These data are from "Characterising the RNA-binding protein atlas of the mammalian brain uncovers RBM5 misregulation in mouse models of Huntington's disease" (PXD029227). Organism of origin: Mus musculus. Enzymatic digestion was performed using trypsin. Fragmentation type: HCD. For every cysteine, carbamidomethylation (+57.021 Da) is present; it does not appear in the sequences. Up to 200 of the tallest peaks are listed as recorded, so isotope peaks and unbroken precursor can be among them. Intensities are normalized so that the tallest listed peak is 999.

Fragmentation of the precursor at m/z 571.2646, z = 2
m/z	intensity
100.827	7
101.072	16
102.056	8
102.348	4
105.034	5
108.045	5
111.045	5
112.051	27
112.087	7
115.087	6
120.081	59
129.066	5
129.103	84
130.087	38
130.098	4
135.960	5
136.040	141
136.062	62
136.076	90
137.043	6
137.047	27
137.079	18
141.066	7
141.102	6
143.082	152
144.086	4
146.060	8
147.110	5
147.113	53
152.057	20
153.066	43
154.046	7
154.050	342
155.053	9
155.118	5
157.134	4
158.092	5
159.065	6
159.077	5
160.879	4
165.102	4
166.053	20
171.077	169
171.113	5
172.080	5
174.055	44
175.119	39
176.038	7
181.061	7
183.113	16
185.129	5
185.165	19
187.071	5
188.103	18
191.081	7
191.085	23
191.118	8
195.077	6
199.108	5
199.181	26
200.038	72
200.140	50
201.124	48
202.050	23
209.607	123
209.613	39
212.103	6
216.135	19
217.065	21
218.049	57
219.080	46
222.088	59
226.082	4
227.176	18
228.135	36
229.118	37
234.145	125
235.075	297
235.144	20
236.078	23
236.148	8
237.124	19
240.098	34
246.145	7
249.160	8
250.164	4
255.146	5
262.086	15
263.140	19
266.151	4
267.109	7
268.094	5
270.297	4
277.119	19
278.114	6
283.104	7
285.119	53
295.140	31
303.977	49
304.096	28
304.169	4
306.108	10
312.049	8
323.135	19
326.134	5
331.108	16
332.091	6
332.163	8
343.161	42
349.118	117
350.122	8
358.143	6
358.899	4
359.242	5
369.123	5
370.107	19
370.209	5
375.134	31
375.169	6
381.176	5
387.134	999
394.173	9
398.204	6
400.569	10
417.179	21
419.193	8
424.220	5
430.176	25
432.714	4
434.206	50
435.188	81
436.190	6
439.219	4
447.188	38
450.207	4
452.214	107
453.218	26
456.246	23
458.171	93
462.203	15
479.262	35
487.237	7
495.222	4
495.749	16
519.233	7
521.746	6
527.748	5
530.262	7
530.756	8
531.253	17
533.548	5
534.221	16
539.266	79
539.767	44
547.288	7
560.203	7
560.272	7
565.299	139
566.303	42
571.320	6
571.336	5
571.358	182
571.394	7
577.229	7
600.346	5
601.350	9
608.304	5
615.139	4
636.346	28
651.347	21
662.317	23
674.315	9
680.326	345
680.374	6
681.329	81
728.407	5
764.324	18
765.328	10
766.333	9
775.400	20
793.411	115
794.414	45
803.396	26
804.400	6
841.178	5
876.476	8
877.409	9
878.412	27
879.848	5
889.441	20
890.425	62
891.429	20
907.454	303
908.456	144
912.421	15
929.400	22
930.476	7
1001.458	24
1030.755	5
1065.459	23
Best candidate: SM(ox)NIDLW(diox)SK
Confidence in the match: strong, 90%
Competing matches: none found
Precursor error: +2.2 ppm
Measured neutral mass: 1140.515 Da
Order not shown by the fragments: none
Explained peaks: y1 (147.113); y2 (234.145); y3 (452.214); y4 (565.299); y5 (680.326); y6 (793.411); y7 (907.454); y8(2+) (527.748); b2 (235.075); b3 (349.118); b4 (462.203); b5 (577.229); y1-H2O (129.103); y1-NH3 (130.087); y2-H2O (216.135); y3-H2O (434.206); y3-NH3 (435.188); y4-H2O (547.288); y5-H2O (662.317); y6-H2O (775.400); y7-H2O (889.441); y7-NH3 (890.425); y8-CH4SO(2+) (495.749); y8-NH3(2+) (519.233); b2-CH4SO (171.077); b2-H2O (217.065); b3-CH4SO (285.119); b3-H2O (331.108); b3-NH3 (332.091); b4-CH4SO (398.204); b5-NH3 (560.203); precursor-CH4SO(2+) (539.266); int(NID) (343.161); int(M(ox)NI) (375.169); int(LW(diox)S) (419.193); int(DLW(diox)) (447.188); int(NIDL) (456.246); int(DLW(diox)S) (534.221); int(IDLW(diox)) (560.272); b2-CH4SO isotope (172.080); b2 isotope (236.078); b3 isotope (350.122); y3-NH3 isotope (436.190); y3 isotope (453.218); precursor-CH4SO(2+) isotope (539.767); y4 isotope (566.303); y5 isotope (681.329); y6 isotope (794.414); y7-NH3 isotope (891.429); y7 isotope (908.456)